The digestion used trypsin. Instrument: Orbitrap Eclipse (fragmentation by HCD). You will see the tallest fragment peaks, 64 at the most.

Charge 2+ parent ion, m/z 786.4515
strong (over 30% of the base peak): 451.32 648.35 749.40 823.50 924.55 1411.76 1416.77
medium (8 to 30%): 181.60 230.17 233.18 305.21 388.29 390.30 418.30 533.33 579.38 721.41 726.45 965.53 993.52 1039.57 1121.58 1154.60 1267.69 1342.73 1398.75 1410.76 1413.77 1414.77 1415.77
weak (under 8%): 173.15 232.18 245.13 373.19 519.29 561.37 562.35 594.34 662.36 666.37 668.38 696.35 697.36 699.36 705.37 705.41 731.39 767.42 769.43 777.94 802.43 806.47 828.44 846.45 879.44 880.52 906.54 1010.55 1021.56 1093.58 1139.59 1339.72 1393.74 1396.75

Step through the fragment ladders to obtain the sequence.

Precursor m/z = 786.4515, charge = 2+, neutral mass = 1570.888 Da.

y-ion series, C-terminus onward, starting at 19.018 (water plus a proton):
y1 451.32: +432.30 = K(+304.21)
y2 579.38: +128.06 = Q
y3 726.45: +147.07 = F
y4 823.50: +97.05 = P
y5 924.55: +101.05 = T
y6 1039.57: +115.02 = D
y7 1154.60: +115.03 = D
Beyond the last y ion, up to the whole peptide (MH+): 417.30 = L/I with the terminal +304.21

Reading the b ions from the N-terminus, with a proton (1.007) as the start:
b1 418.30: +417.29 = L/I with the terminal +304.21
b2 533.33: +115.03 = D
b3 648.35: +115.02 = D
b4 749.40: +101.05 = T
b5 846.45: +97.05 = P
b6 993.52: +147.07 = F
b7 1121.58: +128.06 = Q
Gap between the last b ion and the whole peptide (MH+, less water): 432.31 = K(+304.21)

Peptide match [TMTpro]-LDDTPFQK[TMTpro]; calc. mass 1570.885 Da. These steps cannot tell L from I.

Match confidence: near certain
Peaks accounted for: 245.13 int. PF | 305.21 tag ion | 373.19 int. PFQ | 390.30 a1 | 418.30 b1 | 451.32 y1 | 533.33 b2 | 561.37 y2-H2O | 562.35 y2-NH3 | 579.38 y2 | 648.35 b3 | 721.41 a4 | 726.45 y3 | 731.39 b4-H2O | 749.40 b4 | 777.94 p-NH3++ | 806.47 y4-NH3 | 823.50 y4 | 828.44 b5-H2O | 846.45 b5 | 906.54 y5-H2O | 924.55 y5 | 965.53 a6 | 993.52 b6 | 1021.56 y6-H2O | 1039.57 y6 | 1093.58 a7 | 1121.58 b7 | 1154.60 y7